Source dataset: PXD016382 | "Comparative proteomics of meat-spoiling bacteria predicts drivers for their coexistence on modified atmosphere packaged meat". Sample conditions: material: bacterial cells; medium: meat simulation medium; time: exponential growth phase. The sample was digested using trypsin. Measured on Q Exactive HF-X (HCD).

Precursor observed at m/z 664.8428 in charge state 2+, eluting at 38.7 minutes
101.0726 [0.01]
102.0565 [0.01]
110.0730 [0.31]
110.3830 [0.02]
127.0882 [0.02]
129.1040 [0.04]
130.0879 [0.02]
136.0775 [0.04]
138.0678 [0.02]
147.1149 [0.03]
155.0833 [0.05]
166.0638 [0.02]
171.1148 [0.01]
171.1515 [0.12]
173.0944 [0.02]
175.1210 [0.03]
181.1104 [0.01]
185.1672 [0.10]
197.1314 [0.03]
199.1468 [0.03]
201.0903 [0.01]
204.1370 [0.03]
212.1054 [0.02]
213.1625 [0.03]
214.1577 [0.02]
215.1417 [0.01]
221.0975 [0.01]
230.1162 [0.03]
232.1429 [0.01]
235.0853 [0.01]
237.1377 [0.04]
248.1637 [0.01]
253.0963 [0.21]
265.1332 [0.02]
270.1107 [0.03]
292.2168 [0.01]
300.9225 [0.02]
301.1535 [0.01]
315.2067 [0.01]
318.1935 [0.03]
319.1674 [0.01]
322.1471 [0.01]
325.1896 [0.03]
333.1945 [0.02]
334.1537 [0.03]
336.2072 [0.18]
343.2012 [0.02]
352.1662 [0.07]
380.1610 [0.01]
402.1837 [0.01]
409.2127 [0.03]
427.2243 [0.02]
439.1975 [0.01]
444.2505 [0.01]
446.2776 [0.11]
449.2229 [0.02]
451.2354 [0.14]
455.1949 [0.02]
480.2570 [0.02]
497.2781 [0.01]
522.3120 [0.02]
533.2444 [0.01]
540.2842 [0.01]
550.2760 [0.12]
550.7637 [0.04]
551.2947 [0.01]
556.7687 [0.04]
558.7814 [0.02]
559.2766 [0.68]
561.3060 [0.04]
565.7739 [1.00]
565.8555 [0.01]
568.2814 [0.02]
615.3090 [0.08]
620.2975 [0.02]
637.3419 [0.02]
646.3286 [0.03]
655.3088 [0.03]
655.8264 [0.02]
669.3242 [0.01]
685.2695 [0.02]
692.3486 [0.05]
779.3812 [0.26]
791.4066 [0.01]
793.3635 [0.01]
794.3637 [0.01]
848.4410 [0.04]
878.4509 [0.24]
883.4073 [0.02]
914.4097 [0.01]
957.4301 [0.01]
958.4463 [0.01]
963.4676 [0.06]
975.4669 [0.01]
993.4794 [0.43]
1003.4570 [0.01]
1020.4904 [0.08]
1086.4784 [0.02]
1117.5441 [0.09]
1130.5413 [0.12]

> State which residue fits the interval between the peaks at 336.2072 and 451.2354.
Gap: 115.0282 | Match: aspartate (D) | Residue mass: 115.0269

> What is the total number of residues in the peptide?
The peptide has 12 residues.

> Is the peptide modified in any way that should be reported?
No reportable modification.

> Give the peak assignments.
175.12 y1 +R | 232.14 y2 +G | 333.19 y3 +T | 446.28 y4 +L | 561.31 y5 +D | 692.35 y6 +M | 779.38 y7 +S | 878.45 y8 +V | 993.48 y9 +D | 1130.54 y10 +H | 565.77 y10^2+ | 615.31 y11^2+ +V | 199.15 b2 +VV | 336.21 b3 +H | 451.24 b4 +D | 637.34 b6 +VS | 883.41 b8 +MD | 975.47 y9-H2O | 556.77 y10-H2O^2+ | 318.19 b3-H2O | 171.15 a2 | 197.13 internal LT-H2O | 215.14 internal LT | 237.14 internal VH | 253.10 internal HD | 352.17 internal VHD | 439.20 internal HDVS | 110.07 immonium H

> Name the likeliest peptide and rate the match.
VVHDVSMDLTGR - almost certain